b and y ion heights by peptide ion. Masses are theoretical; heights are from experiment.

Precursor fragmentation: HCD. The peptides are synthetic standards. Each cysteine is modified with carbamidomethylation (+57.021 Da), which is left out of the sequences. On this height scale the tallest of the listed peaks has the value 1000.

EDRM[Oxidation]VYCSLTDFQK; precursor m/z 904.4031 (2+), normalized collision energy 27
147.113 / 440 [y1], 275.171 / 460 [y2], 401.178 / 140 [b3], 422.240 / 980 [y3]
537.267 / 420 [y4], 585.750 / 60 [b9++], 636.273 / 140 [b10++], 638.314 / 340 [y5]
647.282 / 200 [b5], 693.787 / 340 [b11++], 751.398 / 60 [y6], 767.321 / 60 [b12++]
782.368 / 900 [y12++], 810.345 / 300 [b6], 831.350 / 80 [b13++], 838.430 / 240 [y7]
839.882 / 380 [y13++], 970.376 / 180 [b7], 998.461 / 240 [y8], 1057.408 / 140 [b8]
1161.525 / 260 [y9], 1170.492 / 400 [b9], 1271.539 / 340 [b10], 1386.566 / 1000 [b11]
1533.635 / 480 [b12], 1661.693 / 220 [b13]

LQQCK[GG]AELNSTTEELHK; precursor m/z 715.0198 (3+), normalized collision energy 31
147.113 / 210 [y1], 242.150 / 890 [b2], 284.172 / 510 [y2], 370.208 / 160 [b3]
378.698 / 90 [y6++], 397.256 / 230 [y3], 429.222 / 90 [y7++], 472.738 / 240 [y8++]
486.732 / 130 [b7++], 526.298 / 140 [y4], 529.759 / 180 [y9++], 530.239 / 220 [b4]
586.301 / 110 [y10++], 655.341 / 240 [y5], 756.389 / 790 [y6], 807.410 / 150 [y13++]
843.414 / 140 [b6], 857.436 / 710 [y7], 887.425 / 300 [y14++], 944.468 / 800 [y8]
951.455 / 250 [y15++], 972.457 / 320 [b7], 1058.511 / 1000 [y9], 1171.595 / 340 [y10]
1300.638 / 130 [y11], 1371.675 / 220 [y12]

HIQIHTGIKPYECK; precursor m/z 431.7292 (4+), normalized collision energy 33
147.113 / 200 [y1], 251.150 / 620 [b2], 307.143 / 920 [y2], 315.180 / 390 [b5++]
348.655 / 680 [y5++], 365.703 / 250 [b6++], 375.889 / 80 [b10+++], 379.209 / 550 [b3]
394.214 / 500 [b7++], 411.541 / 40 [y10+++], 412.702 / 90 [y6++], 430.244 / 30 [b11+++]
436.186 / 280 [y3], 450.756 / 190 [b8++], 469.244 / 20 [y7++], 473.258 / 40 [b12+++]
492.293 / 630 [b4], 497.755 / 90 [y8++], 514.804 / 70 [b9++], 526.601 / 90 [b13+++]
529.617 / 20 [y13+++], 548.279 / 270 [y9++], 563.330 / 20 [b10++], 599.249 / 620 [y4]
616.808 / 100 [y10++], 629.352 / 90 [b5], 673.350 / 40 [y11++], 696.302 / 1000 [y5]
709.383 / 10 [b12++], 730.399 / 10 [b6], 737.380 / 10 [y12++], 787.421 / 80 [b7]
824.397 / 120 [y6], 900.505 / 60 [b8], 937.481 / 20 [y7], 994.503 / 40 [y8]
1095.550 / 30 [y9]